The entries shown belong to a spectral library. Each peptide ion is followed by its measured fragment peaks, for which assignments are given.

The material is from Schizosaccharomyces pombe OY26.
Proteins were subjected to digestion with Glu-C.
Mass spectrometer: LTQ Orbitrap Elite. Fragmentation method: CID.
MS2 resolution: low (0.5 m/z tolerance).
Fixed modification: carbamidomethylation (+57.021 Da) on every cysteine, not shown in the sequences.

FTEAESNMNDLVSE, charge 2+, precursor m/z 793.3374
234.95	119	y2
532.45	34	?
560.42	60	?
578.33	87	b5
626.96	72	?
642.57	62	?
644.42	41	?
646.45	34	?
654.22	66	?
663.78	64	?
669.17	34	?
676.34	201	y6
677.46	45	y6 iso1
695.78	112	?
697.12	40	?
711.26	104	?
719.81	155	?
721.39	118	?
739.12	43	?
744.48	83	?
748.37	37	?
761.47	129	b7-H2O
762.21	94	b7-NH3
807.37	75	y7
824.97	46	?
855.85	47	?
861.86	36	?
866.38	36	?
870.68	39	?
893.35	67	b8-NH3
894.79	47	?
895.99	39	?
901.05	45	?
906.21	38	?
909.04	51	?
910.60	66	?
914.86	57	?
921.35	124	y8
923.05	43	?
926.04	119	?
933.92	51	?
942.94	41	?
948.98	48	?
967.03	43	?
969.58	52	?
974.82	40	?
975.72	50	?
981.12	42	?
991.54	63	y9-NH3
1006.72	52	?
1007.65	44	?
1008.43	179	y9
1019.76	41	?
1025.68	36	?
1026.68	34	?
1139.60	98	b10
1235.60	45	b11-NH3
1252.55	189	b11
1253.62	44	b11 iso1
1333.50	86	b12-H2O
1334.75	119	b12-NH3
1340.90	35	?
1351.66	999	b12
1352.59	185	b12 iso1
Conf.: firm, 99%

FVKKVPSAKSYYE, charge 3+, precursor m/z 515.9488
219.01	144	a2
247.22	56	b2
311.07	92	y2
356.14	71	?
369.07	48	?
385.16	69	?
419.22	42	?
441.90	74	?
443.05	36	?
445.83	43	?
446.56	43	?
450.74	60	?
451.81	277	?
454.07	46	?
457.73	999	?
461.05	121	y12-H2O^3 or b12-H2O^3
467.08	112	y12^3 or b12^3
472.42	96	?
473.04	336	y8^2
479.47	50	?
483.70	41	?
484.78	47	?
485.64	67	?
545.19	37	?
553.85	55	?
562.89	81	?
574.17	80	?
575.07	42	?
577.20	160	?
578.67	38	?
584.29	67	?
585.30	70	b5-NH3
586.30	53	?
600.47	49	?
602.41	178	b5
603.40	77	b5 iso1
604.34	46	?
609.20	52	?
610.19	83	?
611.92	122	?
613.27	48	?
615.15	43	?
616.69	39	?
618.33	103	b11^2
619.91	49	?
632.38	38	?
634.01	89	?
641.26	69	?
641.99	102	?
650.49	659	y11^2
651.52	76	?
673.88	47	?
685.90	59	?
689.31	49	y5
690.81	72	?
699.36	41	b6
700.07	686	y12^2 or b12^2
700.90	57	?
760.32	71	y6
797.28	90	?
798.48	40	?
847.24	54	y7
944.32	86	y8
945.29	54	y8 iso1
Conf.: firm, 99%

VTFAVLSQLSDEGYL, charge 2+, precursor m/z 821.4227
302.03	41	?
330.21	55	b3-H2O
352.25	45	y3
401.28	94	b4-H2O
419.22	200	b4
465.22	79	?
488.16	47	?
490.45	76	?
500.26	138	b5-H2O
514.28	121	?
518.29	326	b5
524.29	50	?
532.48	83	?
534.15	67	?
552.29	147	?
587.39	82	?
596.21	76	y5
613.29	245	b6-H2O
631.37	539	b6
637.22	87	?
647.24	86	?
665.16	235	y6-H2O
674.29	150	?
682.30	43	?
683.28	378	y6
699.26	54	?
700.34	130	b7-H2O
706.50	64	?
717.25	75	?
718.49	94	b7
733.12	85	?
737.82	47	?
741.83	219	?
746.83	220	?
755.80	968	?
765.49	48	?
778.54	42	?
828.38	78	b8-H2O
830.53	59	?
846.44	296	b8
852.26	107	?
880.33	207	?
924.36	280	y8
941.51	124	b9-H2O
959.51	538	b9
960.35	53	b9 iso1
965.41	112	?
975.42	38	?
993.37	146	y9-H2O
1011.44	999	y9
1028.49	76	b10-H2O
1046.46	222	b10
1064.42	42	?
1106.42	48	y10-H2O
1124.45	726	y10
1125.65	49	y10 iso1
1161.54	190	b11
1223.75	68	?
1290.56	358	b12
1294.60	50	y12
1329.53	82	b13-H2O
1347.63	830	b13
1348.59	41	b13 iso1
1510.92	70	?
Conf.: firm, 99%

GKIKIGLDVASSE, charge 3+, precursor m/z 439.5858
128.93	40	?
130.04	28	?
147.97	77	y1
186.04	24	b2
187.06	17	?
199.05	37	?
215.06	15	?
217.01	30	?
235.04	88	y2
240.12	25	?
268.05	31	?
286.10	172	?
287.03	22	?
295.05	23	?
299.24	24	?
355.75	26	?
375.16	27	y4-H2O
378.77	53	?
384.61	40	?
393.17	18	?
400.10	91	?
403.17	24	?
404.34	40	?
406.82	17	?
410.18	23	?
412.40	96	?
413.32	26	?
448.92	42	?
454.89	39	?
456.20	15	?
462.85	53	b9^2
478.80	112	?
483.04	21	?
484.37	40	?
485.40	16	?
489.42	26	?
492.32	15	?
498.53	237	b10^2
515.86	25	?
519.59	20	?
521.24	26	?
523.62	28	?
527.83	32	?
529.75	19	?
532.99	999	b11-H2O^2
536.23	22	?
539.62	81	?
541.99	466	b11^2
543.36	18	?
544.39	19	?
548.48	68	?
551.22	19	?
562.94	16	?
567.53	132	?
571.36	24	?
576.48	411	b12-H2O^2
578.33	34	?
582.38	28	?
584.43	17	?
585.50	716	b12^2
677.42	16	?
697.43	16	?
729.48	17	?
810.48	31	?
Conf.: firm, 99%